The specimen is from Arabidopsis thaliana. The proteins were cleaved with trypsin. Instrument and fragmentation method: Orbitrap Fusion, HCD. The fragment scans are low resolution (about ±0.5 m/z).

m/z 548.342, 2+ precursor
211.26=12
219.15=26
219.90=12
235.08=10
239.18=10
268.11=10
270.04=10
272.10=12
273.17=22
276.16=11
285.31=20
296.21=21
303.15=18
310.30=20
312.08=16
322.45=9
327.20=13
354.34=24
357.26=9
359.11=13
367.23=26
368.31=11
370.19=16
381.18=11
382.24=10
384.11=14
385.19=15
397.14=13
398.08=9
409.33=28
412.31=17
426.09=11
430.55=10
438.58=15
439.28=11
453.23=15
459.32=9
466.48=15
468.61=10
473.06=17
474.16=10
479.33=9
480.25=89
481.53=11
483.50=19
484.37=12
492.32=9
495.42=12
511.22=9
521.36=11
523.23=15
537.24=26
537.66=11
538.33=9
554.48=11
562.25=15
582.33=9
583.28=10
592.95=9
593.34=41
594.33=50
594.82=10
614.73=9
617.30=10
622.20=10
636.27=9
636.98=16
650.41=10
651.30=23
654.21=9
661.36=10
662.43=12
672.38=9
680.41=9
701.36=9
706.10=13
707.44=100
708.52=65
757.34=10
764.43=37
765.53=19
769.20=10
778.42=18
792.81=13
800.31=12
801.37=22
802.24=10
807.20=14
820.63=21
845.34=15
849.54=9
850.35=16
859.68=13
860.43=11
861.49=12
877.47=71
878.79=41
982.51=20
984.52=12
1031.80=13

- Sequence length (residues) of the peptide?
  It has 12 residues.

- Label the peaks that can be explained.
  b8 707.44, b5 480.25, b10 877.47, b6 593.34, b4 409.33, y2 219.15, b9 820.63, b3 310.30, y11 982.51, b2 211.26, y3 276.16, b7 650.41

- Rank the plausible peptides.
  1) LPVVAIGGIGIS, 99%

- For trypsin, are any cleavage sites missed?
  It has none.